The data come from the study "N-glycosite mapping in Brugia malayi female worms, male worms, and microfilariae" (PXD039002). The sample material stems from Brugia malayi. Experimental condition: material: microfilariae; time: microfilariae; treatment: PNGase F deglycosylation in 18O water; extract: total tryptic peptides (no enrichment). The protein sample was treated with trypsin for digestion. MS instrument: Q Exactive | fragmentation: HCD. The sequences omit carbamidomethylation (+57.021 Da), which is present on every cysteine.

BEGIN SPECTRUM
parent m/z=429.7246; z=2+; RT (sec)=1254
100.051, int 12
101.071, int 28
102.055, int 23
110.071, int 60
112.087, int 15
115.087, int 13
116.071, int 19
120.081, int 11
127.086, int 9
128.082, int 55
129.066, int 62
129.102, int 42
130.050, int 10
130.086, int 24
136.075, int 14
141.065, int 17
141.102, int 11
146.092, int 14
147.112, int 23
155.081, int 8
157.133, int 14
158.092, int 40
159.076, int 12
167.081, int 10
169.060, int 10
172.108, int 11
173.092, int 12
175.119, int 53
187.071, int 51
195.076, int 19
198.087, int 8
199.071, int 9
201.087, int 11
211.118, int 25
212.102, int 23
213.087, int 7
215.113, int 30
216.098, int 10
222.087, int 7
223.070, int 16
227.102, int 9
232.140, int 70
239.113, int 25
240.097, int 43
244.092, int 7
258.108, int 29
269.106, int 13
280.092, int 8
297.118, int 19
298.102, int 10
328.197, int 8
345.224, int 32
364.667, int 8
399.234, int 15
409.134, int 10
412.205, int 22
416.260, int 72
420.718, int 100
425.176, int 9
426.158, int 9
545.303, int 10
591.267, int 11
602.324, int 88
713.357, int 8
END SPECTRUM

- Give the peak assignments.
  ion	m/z
y1	175.119
y2	232.140
y3	345.224
y4	416.260
y5	545.303
y6	602.324
y1-NH3	158.092
y2-NH3	215.113
y3-NH3	328.197
y4-NH3	399.234
y7-NH3	713.357
b2-H2O	239.113
b2-NH3	240.097
b3-NH3	297.118
b4-H2O	425.176
b4-NH3	426.158
a1	101.071
prec-H2O++	420.718
int. GE-CO	159.076
int. GE-H2O	169.060
int. EA-CO	173.092
int. GE	187.071
int. EA	201.087
int. GEA	258.108
imm E	102.055
imm R-NH3	112.087

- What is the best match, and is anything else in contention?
  #1 QQGEAIGR (confident)

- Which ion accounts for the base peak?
  For m/z 420.718, the assignment is prec-H2O++: the whole peptide after loss of water.

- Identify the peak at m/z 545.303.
  The ion observed at m/z 545.303 is y5. It represents the last 5 residues (EAIGR), charge 1+.